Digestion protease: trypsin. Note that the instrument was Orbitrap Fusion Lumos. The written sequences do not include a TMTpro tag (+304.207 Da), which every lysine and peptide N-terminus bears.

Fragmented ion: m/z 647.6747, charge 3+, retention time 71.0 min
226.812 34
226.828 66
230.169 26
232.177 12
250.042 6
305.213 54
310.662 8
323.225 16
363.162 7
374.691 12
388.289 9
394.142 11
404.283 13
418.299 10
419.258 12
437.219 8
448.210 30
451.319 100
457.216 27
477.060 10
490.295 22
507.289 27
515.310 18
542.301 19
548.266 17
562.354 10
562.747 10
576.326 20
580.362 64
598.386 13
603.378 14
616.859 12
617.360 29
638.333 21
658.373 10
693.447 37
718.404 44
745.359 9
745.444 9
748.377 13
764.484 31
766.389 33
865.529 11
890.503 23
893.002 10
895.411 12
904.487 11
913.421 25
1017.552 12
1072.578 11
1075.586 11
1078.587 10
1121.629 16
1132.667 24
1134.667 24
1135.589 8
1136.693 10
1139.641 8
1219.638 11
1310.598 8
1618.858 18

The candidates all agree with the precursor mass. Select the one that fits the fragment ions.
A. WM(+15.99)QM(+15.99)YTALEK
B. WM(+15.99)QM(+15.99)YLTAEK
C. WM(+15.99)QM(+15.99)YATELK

A - WM(+15.99)QM(+15.99)YTALEK. Looking at matched b and y ions, we get 8 for A, 6 for B and 6 for C.

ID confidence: highly likely, 95%
Fragment assignments: 451.319 (y1) | 580.362 (y2) | 693.447 (y3) | 764.484 (y4) | 865.529 (y5) | 638.333 (b2) | 766.389 (b3) | 913.421 (b4) | 562.354 (y2-H2O) | 748.377 (b3-H2O) | 895.411 (b4-H2O) | 305.213 (tag ion)